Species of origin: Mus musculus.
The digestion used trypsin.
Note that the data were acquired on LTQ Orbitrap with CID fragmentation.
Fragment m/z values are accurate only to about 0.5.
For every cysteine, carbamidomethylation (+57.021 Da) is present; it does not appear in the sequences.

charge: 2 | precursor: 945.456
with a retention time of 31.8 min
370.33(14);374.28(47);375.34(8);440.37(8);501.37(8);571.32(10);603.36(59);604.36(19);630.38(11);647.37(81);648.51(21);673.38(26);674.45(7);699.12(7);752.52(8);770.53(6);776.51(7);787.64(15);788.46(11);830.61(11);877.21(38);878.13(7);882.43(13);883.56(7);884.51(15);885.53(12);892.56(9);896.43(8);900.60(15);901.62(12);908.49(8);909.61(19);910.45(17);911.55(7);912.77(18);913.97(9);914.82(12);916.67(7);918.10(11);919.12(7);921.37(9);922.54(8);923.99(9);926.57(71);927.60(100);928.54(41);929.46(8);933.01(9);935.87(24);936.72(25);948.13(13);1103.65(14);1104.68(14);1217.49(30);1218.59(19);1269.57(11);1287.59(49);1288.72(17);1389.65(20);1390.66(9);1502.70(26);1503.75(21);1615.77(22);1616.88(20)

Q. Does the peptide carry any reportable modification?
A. No, nothing to report.

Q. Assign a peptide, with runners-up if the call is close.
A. HHIIGDNPNSSDYPAPR
ID confidence: 0.90

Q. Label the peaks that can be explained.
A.
370.33: b3-H2O
440.37: y4
501.37: b4
603.36: y5
604.36: y5 13C
673.38: b6
674.45: b6 13C
770.53: b7-NH3
877.21: y16²⁺
884.51: b8
892.56: y8
936.72: precursor-H2O²⁺
1103.65: y10
1217.49: y11
1218.59: y11 13C
1269.57: b12-H2O
1287.59: b12
1288.72: b12 13C
1389.65: y13
1390.66: y13 13C
1502.70: y14
1503.75: y14 13C
1615.77: y15
1616.88: y15 13C

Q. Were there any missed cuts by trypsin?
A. There are none.